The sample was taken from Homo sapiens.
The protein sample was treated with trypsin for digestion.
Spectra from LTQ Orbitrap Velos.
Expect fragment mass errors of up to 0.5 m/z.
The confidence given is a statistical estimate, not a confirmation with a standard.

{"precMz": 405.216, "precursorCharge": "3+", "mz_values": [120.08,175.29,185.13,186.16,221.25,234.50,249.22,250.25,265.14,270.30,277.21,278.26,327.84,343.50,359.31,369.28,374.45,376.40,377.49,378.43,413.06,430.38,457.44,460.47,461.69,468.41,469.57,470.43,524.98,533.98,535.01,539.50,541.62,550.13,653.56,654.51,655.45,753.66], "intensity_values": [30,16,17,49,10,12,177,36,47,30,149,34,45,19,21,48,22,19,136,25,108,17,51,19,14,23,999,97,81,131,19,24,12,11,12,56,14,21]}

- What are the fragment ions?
  369.28 -> y2 +H[+57.0215]R; 468.41 -> y3 +V; 539.50 -> y4 +A; 270.30 -> y4++; 654.51 -> y5 +D; 327.84 -> y5++; 753.66 -> y6 +V; 377.49 -> y6++; 413.06 -> y7++ +A; 469.57 -> y8++ +L; 533.98 -> y9++ +E; 277.21 -> b2 +FE; 524.98 -> y9-H2O++; 249.22 -> a2; 655.45 -> y5 13C

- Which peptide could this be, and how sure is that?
  FELAVDAVH[+57.0215]R, 90%